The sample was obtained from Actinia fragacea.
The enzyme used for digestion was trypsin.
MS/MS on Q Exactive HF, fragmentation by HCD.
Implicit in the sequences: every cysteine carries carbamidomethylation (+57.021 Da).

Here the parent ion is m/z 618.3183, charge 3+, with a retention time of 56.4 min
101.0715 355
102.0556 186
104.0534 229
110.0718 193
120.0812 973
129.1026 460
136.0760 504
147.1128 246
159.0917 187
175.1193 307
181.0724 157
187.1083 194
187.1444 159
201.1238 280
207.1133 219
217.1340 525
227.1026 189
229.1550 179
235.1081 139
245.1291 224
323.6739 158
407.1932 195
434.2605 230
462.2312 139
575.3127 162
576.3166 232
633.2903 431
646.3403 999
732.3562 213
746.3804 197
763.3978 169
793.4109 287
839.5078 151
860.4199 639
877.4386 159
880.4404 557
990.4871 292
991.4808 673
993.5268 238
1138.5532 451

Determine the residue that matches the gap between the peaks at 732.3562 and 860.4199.
gap=128.0637; residue=glutamine (Q); residue mass=128.0586

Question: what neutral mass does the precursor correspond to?
1851.933 Da, where the mass equals 3 times (m/z − 1.00728).

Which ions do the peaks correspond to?
101.07 [immonium Q], 102.06 [immonium E], 120.08 [immonium F], 129.10 [y1-H2O], 136.08 [immonium Y], 147.11 [y1], 201.12 [internal IS], 207.11 [internal SF-CO], 217.13 [internal FP-CO], 227.10 [b2-NH3], 235.11 [internal SF], 245.13 [internal FP], 323.67 [y6(2+)], 407.19 [b3], 434.26 [y4], 633.29 [b5], 646.34 [y6], 732.36 [b6], 793.41 [y7], 860.42 [b7], 880.44 [y8], 993.53 [y9]

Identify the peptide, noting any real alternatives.
DKYPEVQISFPDSSLK
Reliability: 0.99

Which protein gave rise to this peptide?
Vigilin-like (LOC116290901, A0A6P8HFY0, Actinia tenebrosa), residues 548 to 563.

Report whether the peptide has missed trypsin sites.
n = 1; after K2.